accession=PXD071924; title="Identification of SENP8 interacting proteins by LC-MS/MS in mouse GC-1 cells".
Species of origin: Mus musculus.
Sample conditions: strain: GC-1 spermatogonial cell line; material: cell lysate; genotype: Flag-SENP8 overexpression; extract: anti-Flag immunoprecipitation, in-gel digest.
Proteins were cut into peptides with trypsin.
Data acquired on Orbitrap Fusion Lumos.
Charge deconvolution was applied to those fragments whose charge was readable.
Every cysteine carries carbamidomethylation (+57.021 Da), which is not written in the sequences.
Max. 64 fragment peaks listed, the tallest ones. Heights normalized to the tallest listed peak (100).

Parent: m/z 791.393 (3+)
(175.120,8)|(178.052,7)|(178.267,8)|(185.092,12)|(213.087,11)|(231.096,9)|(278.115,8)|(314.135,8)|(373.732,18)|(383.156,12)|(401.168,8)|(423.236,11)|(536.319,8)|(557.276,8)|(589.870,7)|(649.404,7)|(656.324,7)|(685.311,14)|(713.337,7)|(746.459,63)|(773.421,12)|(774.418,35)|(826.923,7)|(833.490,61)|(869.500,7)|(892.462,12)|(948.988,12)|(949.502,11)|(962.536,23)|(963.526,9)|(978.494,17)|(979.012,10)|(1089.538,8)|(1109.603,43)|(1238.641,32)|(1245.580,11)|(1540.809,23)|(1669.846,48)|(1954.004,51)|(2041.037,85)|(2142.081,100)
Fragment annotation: 175.120 (y1); 185.092 (int SP); 213.087 (b2-18); 231.096 (b2); 314.135 (b3-18); 373.732 (y6(2+)); 401.168 (b4-18); 423.236 (y3); 536.319 (y4); 649.404 (y5); 685.311 (b7-18); 746.459 (y6); 826.923 (y14-17(2+)); 833.490 (y7); 948.988 (y16(2+)); 962.536 (y8); 1109.603 (y9); 1238.641 (y10); 1245.580 (b12-18); 1540.809 (y13); 1669.846 (y14); 1954.004 (y17); 2041.037 (y18); 2142.081 (y19)
Putative peptide: ETTSGNLESSKEFESPLLFTR, 99%
Formula: C103H162N26O38; Monoisotopic mass: 2371.1543 Da; Intensity explained: 78%; Backbone bonds with an ion: 15 of 20; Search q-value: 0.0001; Protein: Shugoshin 2A (Sgo2a, Q7TSY8); Protein positions: 634-654; Measured neutral mass: 2371.157 Da; Order not fixed by the main ion series: E1-T2, N6-L7, S9-K11, F19-T20